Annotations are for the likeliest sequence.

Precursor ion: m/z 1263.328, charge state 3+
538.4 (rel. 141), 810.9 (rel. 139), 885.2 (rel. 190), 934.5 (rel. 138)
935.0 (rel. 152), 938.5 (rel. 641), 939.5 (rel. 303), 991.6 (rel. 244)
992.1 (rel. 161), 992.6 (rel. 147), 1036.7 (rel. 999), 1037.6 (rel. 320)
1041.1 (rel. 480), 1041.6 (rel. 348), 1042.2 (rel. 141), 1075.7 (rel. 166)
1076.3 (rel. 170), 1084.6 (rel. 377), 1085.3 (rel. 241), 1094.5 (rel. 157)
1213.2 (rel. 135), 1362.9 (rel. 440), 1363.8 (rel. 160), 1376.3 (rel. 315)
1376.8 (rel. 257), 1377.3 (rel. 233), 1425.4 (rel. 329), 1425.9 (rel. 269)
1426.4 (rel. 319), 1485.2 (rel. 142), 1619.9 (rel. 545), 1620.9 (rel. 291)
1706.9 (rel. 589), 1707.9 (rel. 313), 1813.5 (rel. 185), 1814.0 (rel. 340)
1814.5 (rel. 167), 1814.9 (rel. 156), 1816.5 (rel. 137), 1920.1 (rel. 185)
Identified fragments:
  538.4 y2
  885.2 b11²⁺
  934.5 b12²⁺
  938.5 b6
  939.5 b6 iso1
  991.6 b13²⁺
  1036.7 y6
  1037.6 y6 iso1
  1041.1 b14²⁺
  1075.7 b15-H2O²⁺
  1084.6 b15²⁺
  1094.5 b8
  1213.2 b17²⁺
  1362.9 y9
  1363.8 y9 iso1
  1376.3 b20²⁺
  1425.4 y20²⁺
  1619.9 y11
  1620.9 y11 iso1
  1706.9 y12
  1707.9 y12 iso1
  1920.1 y14
Proposed peptides:
- (+304.21)-DC(+57.02)GSVDGVIK(+304.21)EVNVSPC(+57.02)PTQPC(+57.02)QLSK(+304.21) selected as M+1	90%
Intensity explained: 67%
Cleavages seen: 10 of 25
Observed mass: 3786.962 Da (M+1 peak)

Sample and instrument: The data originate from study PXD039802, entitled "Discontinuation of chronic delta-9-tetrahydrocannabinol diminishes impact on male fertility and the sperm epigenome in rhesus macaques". The sample analysed here came from Macaca mulatta. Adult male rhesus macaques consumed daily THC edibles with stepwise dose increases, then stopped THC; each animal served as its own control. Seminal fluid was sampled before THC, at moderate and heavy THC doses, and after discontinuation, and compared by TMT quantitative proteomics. The sample: run type: fraction series; material: seminal fluid; mixed conditions: pre-THC, moderate THC, heavy THC and post-discontinuation samples plus pooled reference. Peptides were produced with trypsin as the protease. Source instrument: Orbitrap Fusion. Fragments were measured at unit resolution, so match them within 0.5 m/z.